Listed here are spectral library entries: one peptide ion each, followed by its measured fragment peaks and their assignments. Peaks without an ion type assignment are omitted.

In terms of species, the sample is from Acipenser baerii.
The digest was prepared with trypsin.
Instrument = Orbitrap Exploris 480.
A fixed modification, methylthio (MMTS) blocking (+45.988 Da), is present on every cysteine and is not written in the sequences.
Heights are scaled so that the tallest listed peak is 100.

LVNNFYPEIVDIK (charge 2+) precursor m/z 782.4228
120.0808 39 immonium F
129.1014 19 y1-H2O
136.0757 8 immonium Y
147.1128 11 y1
213.1588 26 b2
260.1956 12 y2
327.2035 6 b3
340.1875 8 internal-PEI
424.2230 8 b4-NH3
441.2502 7 b4
474.2924 9 y4
554.2797 18 internal-PEIVD
560.3195 5 a5
588.3138 7 b5
813.4721 100 y7
976.5341 71 y8
Est. probability: 0.99

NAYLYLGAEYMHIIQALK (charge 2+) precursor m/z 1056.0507
110.0703 7 immonium H
130.0842 6 y1-NH3
136.0756 89 immonium Y
147.1128 12 y1
158.0923 19 a2
186.0877 29 b2
260.1960 6 y2
321.1557 9 a3
349.1504 99 b3
445.2068 9 b4-NH3
459.2897 9 y4
462.2346 40 b4
572.3723 18 y5
597.3016 8 a5
608.2712 8 b5-NH3
625.2996 15 b5
685.4515 13 y6
738.3809 6 b6
822.5220 19 y7
953.5592 13 y8
1116.6360 14 y9
1245.6635 20 y10
1316.6997 19 y11
1355.7015 6 y12-H2O
1373.7231 100 y12
1426.6367 6 b12
1486.8065 56 y13
1649.8613 67 y14
1762.9486 19 y15
Est. probability: 0.99

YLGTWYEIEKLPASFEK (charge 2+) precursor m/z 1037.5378
120.0809 13 immonium F
136.0757 36 immonium Y
147.1129 12 y1
159.0893 18 immonium W
249.1583 31 a2
277.1526 19 b2
327.1434 7 internal-GTW-H2O
334.1776 9 b3
345.1548 6 internal-GTW
417.2124 10 b4-H2O
423.2240 8 y3
435.2229 7 b4
479.1925 8 internal-WYE
510.2572 13 y4
532.2392 8 internal-PASFE
581.2907 7 y5
603.2908 11 b5-H2O
660.3325 8 y6-H2O
678.3466 100 y6
766.3634 7 b6-H2O
791.4312 27 y7
895.4060 7 b7-H2O
913.4011 6 b7
919.5290 21 y8
1030.5487 7 y9-H2O
1048.5688 32 y9
1161.6542 30 y10
1272.6843 7 y11-H2O
1290.6920 36 y11
1378.6991 8 b11-H2O
1396.7175 17 b11
1453.7581 45 y12
1639.8331 28 y13
1740.8857 8 y14
1797.9016 8 y15
Est. probability: 0.99